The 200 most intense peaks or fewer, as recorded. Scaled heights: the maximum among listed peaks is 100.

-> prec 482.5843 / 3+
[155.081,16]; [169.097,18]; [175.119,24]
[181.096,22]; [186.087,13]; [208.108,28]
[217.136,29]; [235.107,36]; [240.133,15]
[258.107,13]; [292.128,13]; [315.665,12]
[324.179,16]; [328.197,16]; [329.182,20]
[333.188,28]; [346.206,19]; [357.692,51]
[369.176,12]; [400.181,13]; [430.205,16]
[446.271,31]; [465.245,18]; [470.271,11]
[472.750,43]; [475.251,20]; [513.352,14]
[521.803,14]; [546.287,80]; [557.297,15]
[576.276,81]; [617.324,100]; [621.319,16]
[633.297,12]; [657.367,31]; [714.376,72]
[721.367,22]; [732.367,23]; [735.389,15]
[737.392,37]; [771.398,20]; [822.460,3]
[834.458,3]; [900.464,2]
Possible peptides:
- DFKGQVGPAAEQAK: 0.99
Molecular formula: C63H100N18O21
Calculated monoisotopic mass: 1444.7310 Da
Mass error: +0.0 ppm
Backbone bonds with an ion: 7 of 13
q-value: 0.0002
Taxon: Salmo salar
Precursor neutral mass: 1444.731 Da
Termini: one end was not made by the enzyme
Fragment ions: int(GP) at 155.081, int(PA) at 169.097, int(GQ) at 186.087, a2 at 235.107, int(PAA) at 240.133, int(EQ) at 258.107, y3-H2O at 328.197, y3-NH3 at 329.182, y3 at 346.206, y7²⁺ at 357.692, int(PAAE) at 369.176, int(AAEQ) at 400.181, b4-H2O at 430.205, y4 at 475.251, y5 at 546.287, b5 at 576.276, y6 at 617.324, y7 at 714.376, b7 at 732.367, y8 at 771.398, b9 at 900.464

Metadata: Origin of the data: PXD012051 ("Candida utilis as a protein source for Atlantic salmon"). Taxon: Salmo salar. Proteolytic enzyme: trypsin. The instrument used was Q Exactive.